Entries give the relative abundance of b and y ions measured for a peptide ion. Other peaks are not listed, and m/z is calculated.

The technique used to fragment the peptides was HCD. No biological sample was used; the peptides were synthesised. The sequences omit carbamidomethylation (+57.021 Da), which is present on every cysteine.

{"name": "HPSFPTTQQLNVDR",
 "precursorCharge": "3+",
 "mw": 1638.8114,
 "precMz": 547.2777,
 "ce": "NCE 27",
 "ms2": [[1137.569,1,"b10"],[1074.554,1,"y9"],[1024.485,13,"b9"],[973.506,7,"y8"],[896.426,17,"b8"],[872.458,21,"y7"],[768.367,20,"b7"],[751.884,1,"y13 2+"],[744.400,86,"y6"],[733.357,2,"b13 2+"],[675.844,1,"b12 2+"],[667.320,36,"b6"],[626.309,1,"b11 2+"],[616.341,100,"y5"],[586.307,5,"y10 2+"],[569.288,6,"b10 2+"],[566.272,3,"b5"],[537.781,5,"y9 2+"],[512.746,18,"b9 2+"],[503.257,100,"y4"],[487.257,6,"y8 2+"],[469.219,36,"b4"],[448.717,13,"b8 2+"],[436.733,7,"y7 2+"],[389.214,18,"y3"],[384.687,5,"b7 2+"],[372.704,6,"y6 2+"],[334.164,7,"b6 2+"],[322.151,2,"b3"],[308.674,7,"y5 2+"],[290.146,15,"y2"],[283.640,5,"b5 2+"],[252.132,1,"y4 2+"],[235.119,24,"b2"],[175.119,15,"y1"]]}

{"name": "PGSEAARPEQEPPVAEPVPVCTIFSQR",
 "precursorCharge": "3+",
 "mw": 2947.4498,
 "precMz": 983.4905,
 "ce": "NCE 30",
 "ms2": [[1841.903,5,"b18"],[1645.782,14,"b16"],[1516.739,7,"b15"],[1503.762,13,"y13"],[1445.702,7,"b14"],[1432.725,11,"y12"],[1303.683,63,"y11"],[1249.581,5,"b12"],[1206.630,11,"y10"],[1206.597,11,"b23 2+"],[1152.528,52,"b11"],[1107.562,100,"y9"],[1023.485,9,"b10"],[1010.509,5,"y8"],[921.455,6,"b18 2+"],[911.440,23,"y7"],[898.972,23,"y16 2+"],[895.427,6,"b9"],[871.921,10,"b17 2+"],[823.394,23,"b16 2+"],[766.384,5,"b8"],[758.873,18,"b15 2+"],[751.410,8,"y6"],[723.355,30,"b14 2+"],[716.866,2,"y12 2+"],[673.820,23,"b13 2+"],[669.331,12,"b7"],[652.345,7,"y11 2+"],[625.294,47,"b12 2+"],[576.768,13,"b11 2+"],[554.284,43,"y9 2+"],[537.278,9,"y4"],[512.246,5,"b10 2+"],[456.224,4,"y7 2+"],[390.210,5,"y3"],[371.156,4,"b4"],[242.114,3,"b3"],[175.119,7,"y1"],[155.081,5,"b2"]]}

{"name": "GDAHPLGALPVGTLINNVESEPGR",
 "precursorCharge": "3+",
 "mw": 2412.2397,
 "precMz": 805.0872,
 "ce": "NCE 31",
 "ms2": [[1412.790,9,"b15"],[1299.706,15,"b14"],[1186.621,18,"b13"],[1114.549,53,"y10"],[1085.584,15,"y21 2+"],[1085.574,15,"b12"],[1028.552,20,"b11"],[1001.465,93,"y9"],[887.422,26,"y8"],[832.431,100,"b9"],[773.379,35,"y7"],[719.347,22,"b8"],[674.310,65,"y6"],[593.814,28,"b13 2+"],[591.289,7,"b6"],[545.268,41,"y5"],[543.291,23,"b12 2+"],[514.780,10,"b11 2+"],[465.246,20,"b10 2+"],[458.236,9,"y4"],[381.152,12,"b4"],[329.193,68,"y3"],[175.119,24,"y1"]]}